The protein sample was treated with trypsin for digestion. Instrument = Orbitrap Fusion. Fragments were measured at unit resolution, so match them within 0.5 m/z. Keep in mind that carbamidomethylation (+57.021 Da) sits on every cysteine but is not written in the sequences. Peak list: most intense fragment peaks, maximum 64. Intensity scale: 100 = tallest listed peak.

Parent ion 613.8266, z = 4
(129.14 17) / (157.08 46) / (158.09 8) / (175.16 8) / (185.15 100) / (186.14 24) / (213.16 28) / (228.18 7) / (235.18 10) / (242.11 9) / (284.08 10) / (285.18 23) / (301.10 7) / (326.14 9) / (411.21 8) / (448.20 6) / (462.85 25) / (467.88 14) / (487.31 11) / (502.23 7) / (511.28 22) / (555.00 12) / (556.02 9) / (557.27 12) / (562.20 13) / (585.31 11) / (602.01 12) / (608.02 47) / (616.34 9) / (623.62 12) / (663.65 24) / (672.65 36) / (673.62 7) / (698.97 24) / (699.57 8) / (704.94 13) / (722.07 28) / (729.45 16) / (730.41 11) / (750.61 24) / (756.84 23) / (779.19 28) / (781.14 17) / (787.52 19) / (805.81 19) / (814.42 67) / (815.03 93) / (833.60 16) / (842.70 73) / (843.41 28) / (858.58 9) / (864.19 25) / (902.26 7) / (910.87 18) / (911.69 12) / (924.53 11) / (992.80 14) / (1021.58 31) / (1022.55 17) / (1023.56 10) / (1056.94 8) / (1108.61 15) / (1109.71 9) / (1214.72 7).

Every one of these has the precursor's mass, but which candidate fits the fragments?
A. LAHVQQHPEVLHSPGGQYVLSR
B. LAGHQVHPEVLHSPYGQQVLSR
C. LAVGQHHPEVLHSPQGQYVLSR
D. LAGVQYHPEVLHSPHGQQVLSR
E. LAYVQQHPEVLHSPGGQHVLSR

Chosen: D (LAGVQYHPEVLHSPHGQQVLSR). Number of matched b and y ions: 6 for A, 10 for B, 8 for C, 25 for D and 5 for E.

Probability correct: 0.99
Matched peaks: 175.16 (y1) | 787.52 (y7) | 924.53 (y8) | 462.85 (y8(2+)) | 1021.58 (y9) | 511.28 (y9(2+)) | 1108.61 (y10) | 555.00 (y10(2+)) | 623.62 (y11(2+)) | 729.45 (y13(2+)) | 842.70 (y15(2+)) | 562.20 (y15(3+)) | 910.87 (y16(2+)) | 608.02 (y16(3+)) | 992.80 (y17(2+)) | 1056.94 (y18(2+)) | 704.94 (y18(3+)) | 185.15 (b2) | 242.11 (b3) | 672.65 (b12(2+)) | 585.31 (y5-NH3) | 902.26 (y16-H2O(2+)) | 157.08 (a2 or y1-H2O) | 833.60 (b15(2+) or y15-H2O(2+)) | 1022.55 (y9 isotope) | 1109.71 (y10 isotope)